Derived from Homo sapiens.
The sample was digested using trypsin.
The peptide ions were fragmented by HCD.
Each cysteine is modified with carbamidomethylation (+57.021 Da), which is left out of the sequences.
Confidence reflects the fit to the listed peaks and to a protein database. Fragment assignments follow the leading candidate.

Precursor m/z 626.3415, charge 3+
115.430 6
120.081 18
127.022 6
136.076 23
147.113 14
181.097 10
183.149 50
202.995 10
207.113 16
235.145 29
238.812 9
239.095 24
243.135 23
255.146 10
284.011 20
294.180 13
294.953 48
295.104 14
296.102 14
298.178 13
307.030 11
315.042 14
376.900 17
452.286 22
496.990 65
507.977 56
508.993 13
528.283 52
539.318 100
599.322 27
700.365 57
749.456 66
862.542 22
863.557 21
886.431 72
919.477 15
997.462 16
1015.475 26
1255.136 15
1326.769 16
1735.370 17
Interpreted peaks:
- 147.113: y1
- 294.180: y2
- 528.283: y4
- 599.322: y5
- 700.365: y6
- 886.431: y8
- 1015.475: y9
- 298.178: b3
- 539.318: b5
- 749.456: b7
- 862.542: b8
- 997.462: y9-H2O
- 243.135: IE internal
- 452.286: PLLQ internal
- 120.081: Imm-F
Possible peptides:
1) SPLLQPIIEGETASFFK [near certain]
Mods: none | Elemental formula: C88H137N19O26 | Precursor error: +2.4 ppm | Intensity explained: 50% | Cleavages seen: 10 of 16 | Protein match: Protein FAM13A (FAM13A, O94988) | Residues: 863-879 | Protein's organism: Homo sapiens | Precursor neutral mass: 1876.003 Da | Residues whose order the peaks leave open: S1-L3, L4-Q5, P6-I7, G10-E11, S14-F15